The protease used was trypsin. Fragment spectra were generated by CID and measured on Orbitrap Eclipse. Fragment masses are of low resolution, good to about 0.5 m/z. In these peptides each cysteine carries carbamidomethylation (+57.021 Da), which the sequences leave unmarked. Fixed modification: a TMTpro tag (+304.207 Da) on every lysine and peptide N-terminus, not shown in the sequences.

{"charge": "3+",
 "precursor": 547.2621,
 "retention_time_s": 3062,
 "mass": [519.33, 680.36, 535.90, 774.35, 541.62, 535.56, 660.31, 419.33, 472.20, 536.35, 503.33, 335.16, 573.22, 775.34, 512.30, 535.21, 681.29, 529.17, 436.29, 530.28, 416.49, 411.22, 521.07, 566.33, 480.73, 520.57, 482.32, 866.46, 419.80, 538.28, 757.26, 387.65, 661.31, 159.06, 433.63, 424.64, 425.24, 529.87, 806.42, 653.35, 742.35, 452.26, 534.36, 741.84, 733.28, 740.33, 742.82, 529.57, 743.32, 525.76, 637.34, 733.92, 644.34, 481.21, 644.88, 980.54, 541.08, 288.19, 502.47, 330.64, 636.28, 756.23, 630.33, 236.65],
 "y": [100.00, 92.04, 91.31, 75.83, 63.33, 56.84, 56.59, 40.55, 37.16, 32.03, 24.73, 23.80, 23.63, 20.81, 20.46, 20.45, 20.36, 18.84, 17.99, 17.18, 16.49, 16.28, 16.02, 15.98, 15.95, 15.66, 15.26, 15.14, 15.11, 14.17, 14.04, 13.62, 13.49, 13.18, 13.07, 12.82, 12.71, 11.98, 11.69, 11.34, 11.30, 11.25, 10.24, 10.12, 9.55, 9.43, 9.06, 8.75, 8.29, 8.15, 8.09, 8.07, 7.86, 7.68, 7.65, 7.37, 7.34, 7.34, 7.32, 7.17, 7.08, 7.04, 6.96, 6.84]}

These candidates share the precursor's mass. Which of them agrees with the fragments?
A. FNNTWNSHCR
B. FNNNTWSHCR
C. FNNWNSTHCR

FNNWNSTHCR, option C.

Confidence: confident
Marked peaks: 680.36 b3; 774.35 y6; 541.62 p-H2O+++; 660.31 y5; 472.20 y3; 335.16 y2; 573.22 y4; 775.34 y6 13C; 681.29 b3 13C; 566.33 b2; 480.73 y7++; 866.46 b4; 757.26 y6-NH3; 387.65 y6++; 661.31 y5 13C; 159.06 W immonium; 653.35 b8++; 452.26 b1; 534.36 b6++; 733.28 b9++; 644.34 b8-H2O++; 980.54 b5; 330.64 y5++; 756.23 y6-H2O; 236.65 y3++